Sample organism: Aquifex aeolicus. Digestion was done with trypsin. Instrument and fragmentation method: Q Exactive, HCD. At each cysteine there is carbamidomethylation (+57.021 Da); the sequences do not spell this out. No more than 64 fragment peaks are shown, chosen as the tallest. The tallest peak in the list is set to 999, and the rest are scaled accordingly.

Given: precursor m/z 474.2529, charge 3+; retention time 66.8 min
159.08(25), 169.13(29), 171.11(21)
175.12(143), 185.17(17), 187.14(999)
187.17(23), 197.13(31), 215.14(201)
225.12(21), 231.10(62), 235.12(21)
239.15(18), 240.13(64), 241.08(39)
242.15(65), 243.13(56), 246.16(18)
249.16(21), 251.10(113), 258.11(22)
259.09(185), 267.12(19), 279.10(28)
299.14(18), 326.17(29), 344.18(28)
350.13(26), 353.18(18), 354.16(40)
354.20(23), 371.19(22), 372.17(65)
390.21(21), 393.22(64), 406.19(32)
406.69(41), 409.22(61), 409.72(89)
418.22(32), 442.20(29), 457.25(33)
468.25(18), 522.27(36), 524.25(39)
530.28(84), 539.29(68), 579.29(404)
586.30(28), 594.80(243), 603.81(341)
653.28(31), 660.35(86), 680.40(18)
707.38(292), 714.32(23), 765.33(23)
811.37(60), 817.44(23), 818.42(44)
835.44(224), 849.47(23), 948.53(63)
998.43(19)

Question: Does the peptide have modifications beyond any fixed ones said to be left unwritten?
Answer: No, nothing to report.

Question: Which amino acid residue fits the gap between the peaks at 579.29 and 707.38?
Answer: The spacing comes out at 128.09. That corresponds to lysine (K), residue mass 128.09.

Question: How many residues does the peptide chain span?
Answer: Peptide length = 12 residues.

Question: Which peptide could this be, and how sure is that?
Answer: TLEEIQKGEFAR
Assignment confidence: confident, 99%

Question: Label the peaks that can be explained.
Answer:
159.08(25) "n/a", 169.13(29) "n/a", 171.11(21) "n/a"
175.12(143) "y1", 185.17(17) "n/a", 187.14(999) "a2"
187.17(23) "n/a", 197.13(31) "b2-H2O", 215.14(201) "b2"
225.12(21) "internal LE-H2O", 231.10(62) "internal EE-CO", 235.12(21) "n/a"
239.15(18) "n/a", 240.13(64) "n/a", 241.08(39) "internal EE-H2O"
242.15(65) "internal IQ", 243.13(56) "internal LE", 246.16(18) "y2"
249.16(21) "n/a", 251.10(113) "n/a", 258.11(22) "n/a"
259.09(185) "internal EE", 267.12(19) "n/a", 279.10(28) "n/a"
299.14(18) "n/a", 326.17(29) "b3-H2O", 344.18(28) "b3"
350.13(26) "n/a", 353.18(18) "internal EIQ-H2O", 354.16(40) "internal LEE-H2O"
354.20(23) "n/a", 371.19(22) "internal EIQ", 372.17(65) "internal LEE"
390.21(21) "n/a", 393.22(64) "y3", 406.19(32) "n/a"
406.69(41) "n/a", 409.22(61) "y7-H2O 2+", 409.72(89) "y7-NH3 2+"
418.22(32) "y7 2+", 442.20(29) "n/a", 457.25(33) "n/a"
468.25(18) "precursor-H2O 3+", 522.27(36) "y4", 524.25(39) "n/a"
530.28(84) "y9-H2O 2+", 539.29(68) "y9 2+", 579.29(404) "y5"
586.30(28) "n/a", 594.80(243) "y10-H2O 2+", 603.81(341) "y10 2+"
653.28(31) "n/a", 660.35(86) "y11 2+", 680.40(18) "n/a"
707.38(292) "y6", 714.32(23) "n/a", 765.33(23) "n/a"
811.37(60) "n/a", 817.44(23) "y7-H2O", 818.42(44) "y7-NH3"
835.44(224) "y7", 849.47(23) "n/a", 948.53(63) "y8"
998.43(19) "n/a"

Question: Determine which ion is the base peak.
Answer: The ion a2 accounts for m/z 187.14: the first 2 residues (TL), charge 1+, minus CO.

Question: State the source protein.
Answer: Ketol-acid reductoisomerase (NADP(+)) (ilvC, O67289), residues 277 to 288.

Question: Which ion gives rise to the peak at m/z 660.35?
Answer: The peak at m/z 660.35 comes from y11 2+, that is, the last 11 residues (LEEIQKGEFAR), charge 2+.